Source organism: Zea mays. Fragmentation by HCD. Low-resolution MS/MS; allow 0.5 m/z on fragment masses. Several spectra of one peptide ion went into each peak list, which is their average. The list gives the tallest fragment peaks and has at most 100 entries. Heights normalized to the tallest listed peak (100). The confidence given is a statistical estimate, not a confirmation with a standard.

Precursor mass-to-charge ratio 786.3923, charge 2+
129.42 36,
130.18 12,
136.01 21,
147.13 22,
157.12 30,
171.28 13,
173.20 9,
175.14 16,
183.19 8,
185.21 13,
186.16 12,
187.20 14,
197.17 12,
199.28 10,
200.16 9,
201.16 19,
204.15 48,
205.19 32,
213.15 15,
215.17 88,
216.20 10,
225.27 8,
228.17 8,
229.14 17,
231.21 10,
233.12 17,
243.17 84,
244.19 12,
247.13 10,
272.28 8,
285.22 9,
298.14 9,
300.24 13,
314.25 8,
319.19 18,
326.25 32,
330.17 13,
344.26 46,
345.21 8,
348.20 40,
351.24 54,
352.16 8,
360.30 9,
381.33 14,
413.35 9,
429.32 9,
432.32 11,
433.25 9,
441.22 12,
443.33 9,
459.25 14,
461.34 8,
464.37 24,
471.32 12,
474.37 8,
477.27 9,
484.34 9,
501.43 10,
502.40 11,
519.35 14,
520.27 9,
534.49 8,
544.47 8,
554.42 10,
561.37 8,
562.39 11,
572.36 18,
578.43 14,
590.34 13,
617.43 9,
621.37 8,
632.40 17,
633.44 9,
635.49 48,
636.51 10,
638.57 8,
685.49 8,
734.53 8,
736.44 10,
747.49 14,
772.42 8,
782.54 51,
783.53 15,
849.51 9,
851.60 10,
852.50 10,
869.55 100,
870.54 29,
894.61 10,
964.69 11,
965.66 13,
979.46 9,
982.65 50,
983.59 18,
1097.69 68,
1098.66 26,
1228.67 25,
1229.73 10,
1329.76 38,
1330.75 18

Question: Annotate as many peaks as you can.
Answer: 147.13 y1; 204.15 y2; 351.24 y3; 464.37 y4; 578.43 y5; 635.49 y6; 782.54 y7; 869.55 y8; 982.65 y9; 1097.69 y10; 1228.67 y11; 1329.76 y12; 243.17 b2; 344.26 b3; 590.34 b5; 187.20 y2-NH3; 561.37 y5-NH3; 617.43 y6-H2O; 852.50 y8-NH3; 225.27 b2-H2O; 326.25 b3-H2O; 572.36 b5-H2O; 685.49 b6-H2O; 772.42 b7-H2O; 215.17 a2; 562.39 a5; 352.16 y3 13C; 636.51 y6 13C; 783.53 y7 13C; 870.54 y8 13C; 983.59 y9 13C; 1098.66 y10 13C; 1229.73 y11 13C; 1330.75 y12 13C

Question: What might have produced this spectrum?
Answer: LETMDLSFGNLFGK 99%

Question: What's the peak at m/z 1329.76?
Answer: That peak, m/z 1329.76, is y12: the last 12 residues (TMDLSFGNLFGK), charge 1+.

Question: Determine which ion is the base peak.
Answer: The signal at m/z 869.55 corresponds to y8, namely the last 8 residues (SFGNLFGK), charge 1+.

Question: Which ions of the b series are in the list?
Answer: b2, b3 and b5.